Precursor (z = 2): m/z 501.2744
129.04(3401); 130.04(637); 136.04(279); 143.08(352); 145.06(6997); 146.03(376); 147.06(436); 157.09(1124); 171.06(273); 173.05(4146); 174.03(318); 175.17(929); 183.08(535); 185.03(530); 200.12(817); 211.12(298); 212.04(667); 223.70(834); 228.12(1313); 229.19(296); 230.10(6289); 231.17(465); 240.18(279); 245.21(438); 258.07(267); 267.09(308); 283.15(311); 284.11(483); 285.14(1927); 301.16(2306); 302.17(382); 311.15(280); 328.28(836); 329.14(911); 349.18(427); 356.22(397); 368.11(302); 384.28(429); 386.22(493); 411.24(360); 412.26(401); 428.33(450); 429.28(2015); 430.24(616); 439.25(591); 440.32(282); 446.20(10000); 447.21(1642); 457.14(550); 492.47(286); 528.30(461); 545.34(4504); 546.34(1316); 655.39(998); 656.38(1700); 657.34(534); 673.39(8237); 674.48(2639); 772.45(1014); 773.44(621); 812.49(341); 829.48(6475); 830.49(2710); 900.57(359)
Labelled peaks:
| m/z | ion |
|---|---|
| 175.17 | y1 +R |
| 349.18 | y3 +SS |
| 446.20 | y4 +P |
| 545.34 | y5 +V |
| 673.39 | y6 +Q |
| 772.45 | y7 +V |
| 829.48 | y8 +G |
| 900.57 | y9 +A |
| 173.05 | b2 +TA |
| 230.10 | b3 +G |
| 329.14 | b4 +V |
| 157.09 | y1-H2O |
| 245.21 | y2-NH3 |
| 428.33 | y4-H2O |
| 655.39 | y6-H2O |
| 656.38 | y6-NH3 |
| 328.28 | y6-H2O^2+ |
| 812.49 | y8-NH3 |
| 212.04 | b3-H2O |
| 311.15 | b4-H2O |
| 439.25 | b5-H2O |
| 145.06 | a2 |
| 301.16 | a4 |
| 429.28 | y4-NH3 or a5 |
| 447.21 | y4 iso1 |
| 546.34 | y5 iso1 |
| 657.34 | y6-NH3 iso1 |
| 674.48 | y6 iso1 |
| 773.44 | y7 iso1 |
| 830.49 | y8 iso1 |
Assignment: TAGVQVPSSR
Probability correct: 0.99
Calculated monoisotopic mass: 1000.5302 Da
Precursor error: +4.1 ppm
Cleavages seen: 8 of 9
Species: Sus scrofa

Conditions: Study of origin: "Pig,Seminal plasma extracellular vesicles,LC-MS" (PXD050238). This one is from Sus scrofa domesticus. The sample was digested using trypsin. MS instrument: Orbitrap Fusion | fragmentation: HCD. MS2 resolution: low (0.5 m/z tolerance).